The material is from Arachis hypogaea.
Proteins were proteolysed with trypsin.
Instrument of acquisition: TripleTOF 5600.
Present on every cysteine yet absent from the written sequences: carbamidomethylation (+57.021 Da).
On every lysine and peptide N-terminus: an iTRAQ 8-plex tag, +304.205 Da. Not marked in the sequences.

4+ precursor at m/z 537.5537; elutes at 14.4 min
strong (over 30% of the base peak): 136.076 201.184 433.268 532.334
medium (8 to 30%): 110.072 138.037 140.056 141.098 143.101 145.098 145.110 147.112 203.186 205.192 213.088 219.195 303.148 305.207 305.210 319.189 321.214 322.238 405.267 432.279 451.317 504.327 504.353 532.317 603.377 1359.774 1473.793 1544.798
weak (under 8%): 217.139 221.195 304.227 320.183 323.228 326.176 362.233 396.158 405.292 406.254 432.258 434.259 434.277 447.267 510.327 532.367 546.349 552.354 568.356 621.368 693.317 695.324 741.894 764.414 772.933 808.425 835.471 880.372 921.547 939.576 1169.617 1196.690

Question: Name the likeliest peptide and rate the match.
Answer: QVAANYYRPDLTK
P(correct): 99%
Other contenders: n/a

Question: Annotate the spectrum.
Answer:
136.076 Imm-Y
305.210 cleaved tag
433.268 b1+
451.317 y1+
504.353 a2+
532.334 b2+
603.377 b3+
741.894 b10++
764.414 y10-NH3++
772.933 y10++
808.425 y11++
1196.690 y7+
1359.774 y8+
1473.793 y9+

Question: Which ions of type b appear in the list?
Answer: b1, b2, b3 and b10.